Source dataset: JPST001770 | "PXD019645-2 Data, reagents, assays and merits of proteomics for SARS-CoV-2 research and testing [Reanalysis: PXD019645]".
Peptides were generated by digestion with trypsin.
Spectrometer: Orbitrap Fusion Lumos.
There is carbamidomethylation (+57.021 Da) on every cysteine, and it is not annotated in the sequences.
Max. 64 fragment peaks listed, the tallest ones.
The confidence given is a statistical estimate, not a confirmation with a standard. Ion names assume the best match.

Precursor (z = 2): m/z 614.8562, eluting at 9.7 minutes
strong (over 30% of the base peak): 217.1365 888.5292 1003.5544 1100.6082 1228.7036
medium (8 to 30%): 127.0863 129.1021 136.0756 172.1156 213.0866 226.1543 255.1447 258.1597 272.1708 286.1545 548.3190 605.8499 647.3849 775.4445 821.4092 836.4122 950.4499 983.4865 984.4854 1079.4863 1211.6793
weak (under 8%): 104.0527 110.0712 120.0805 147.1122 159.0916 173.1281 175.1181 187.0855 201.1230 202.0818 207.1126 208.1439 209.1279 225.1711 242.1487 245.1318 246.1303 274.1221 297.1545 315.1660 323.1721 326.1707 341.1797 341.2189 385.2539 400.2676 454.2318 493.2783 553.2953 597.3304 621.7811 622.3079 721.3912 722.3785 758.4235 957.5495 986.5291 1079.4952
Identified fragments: immonium Y = 136.08 | y1 = 175.12 | b2-H2O = 208.14 | b2-NH3 = 209.13 | internal-PD = 213.09 | b2 = 226.15 | internal-LQ = 242.15 | y2-NH3 = 255.14 | y2 = 272.17 | b3-H2O = 323.17 | internal-PDL = 326.17 | b3 = 341.18 | internal-LQV = 341.22 | y3 = 385.25 | internal-PDLQ = 454.23 | y8-H2O++ = 493.28 | y4 = 548.32 | internal-PDLQV = 553.30 | precursor-H2O++ = 605.85 | y5 = 647.38 | y6-NH3 = 758.42 | y6 = 775.44 | y7 = 888.53 | y8-NH3 = 986.53 | y8 = 1003.55 | y9 = 1100.61 | precursor = 1228.70
Proposed peptides:
- KPDLQVYLPR	confident, 99%
Modified residues: none
Formula: C57H93N15O15
Precursor error: +0.2 ppm
Share of listed intensity explained: 58%
Bonds covered: 9 of 9
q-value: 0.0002
Order not fixed by the main ion series: none